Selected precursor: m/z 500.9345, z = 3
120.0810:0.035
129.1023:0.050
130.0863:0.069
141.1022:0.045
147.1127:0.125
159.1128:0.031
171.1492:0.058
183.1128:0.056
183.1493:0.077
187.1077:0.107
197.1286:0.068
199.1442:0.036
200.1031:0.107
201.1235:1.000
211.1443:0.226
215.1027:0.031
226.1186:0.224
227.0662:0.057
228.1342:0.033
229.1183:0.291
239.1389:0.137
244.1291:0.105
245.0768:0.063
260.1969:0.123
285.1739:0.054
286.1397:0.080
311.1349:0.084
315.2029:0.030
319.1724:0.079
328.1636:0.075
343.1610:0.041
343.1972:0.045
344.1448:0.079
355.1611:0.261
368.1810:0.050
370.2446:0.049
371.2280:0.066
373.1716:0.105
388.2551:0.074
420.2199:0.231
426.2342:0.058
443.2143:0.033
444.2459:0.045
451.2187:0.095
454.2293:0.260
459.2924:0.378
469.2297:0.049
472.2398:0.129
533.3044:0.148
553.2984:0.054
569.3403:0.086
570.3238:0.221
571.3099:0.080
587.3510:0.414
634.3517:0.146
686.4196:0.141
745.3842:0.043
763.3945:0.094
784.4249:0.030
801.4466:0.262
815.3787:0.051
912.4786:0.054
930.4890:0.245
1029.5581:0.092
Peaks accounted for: {"y1+ +K": 147.1127, "y2+ +I": 260.1969, "y3+ +Q": 388.2551, "y4+ +A": 459.2924, "y5+ +Q": 587.3510, "y6+ +V": 686.4196, "y7+ +D": 801.4466, "y8+ +E": 930.4890, "y9+ +V": 1029.5581, "b2+ +DL": 229.1183, "b3+ +G": 286.1397, "b4+ +S": 373.1716, "b5+ +V": 472.2398, "b6+ +V": 571.3099, "b8+ +ED": 815.3787, "y1-H2O+": 129.1023, "y1-NH3+": 130.0863, "y3-H2O+": 370.2446, "y3-NH3+": 371.2280, "y5-NH3+": 570.3238, "y7-NH3+": 784.4249, "y8-H2O+": 912.4786, "b4-H2O+": 355.1611, "b5-H2O+": 454.2293, "b6-H2O+": 553.2984, "a2+": 201.1235, "a5+": 444.2459, "int(SV-CO)": 159.1128, "int(VV-CO)": 171.1492, "int(SV)": 187.1077, "int(VV)": 199.1442, "int(QA)": 200.1031, "int(DV)": 215.1027, "int(GSV-H2O)": 226.1186, "int(ED-H2O)": 227.0662, "int(VQ)": 228.1342, "int(GSV)": 244.1291, "int(ED)": 245.0768, "int(QAQ)": 328.1636, "int(DVQ)": 343.1610, "int(GSVV)": 343.1972, "int(VED)": 344.1448, "int(VVED)": 443.2143}
Possible identities:
* DLGSVVEDVQAQIK [99%]
Molecular formula: C64H109N17O24
Calculated monoisotopic mass: 1499.7831 Da
Mass error: -1.0 ppm
Cleavages seen: 12 of 13
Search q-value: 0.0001
Protein's organism: Synechocystis sp.

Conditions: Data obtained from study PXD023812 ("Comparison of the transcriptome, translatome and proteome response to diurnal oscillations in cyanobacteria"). The sample was obtained from Synechocystis sp. PCC 6803 substr. GT-I. Sample conditions: strain: PCC 6803 substrain GT-I; material: cells; medium: BG-11; setting: turbidostat photobioreactor, artificial day-night light regime, 7% CO2. Digestion enzyme: trypsin. The measurements used Q Exactive HF as the mass spectrometer and HCD for fragmentation.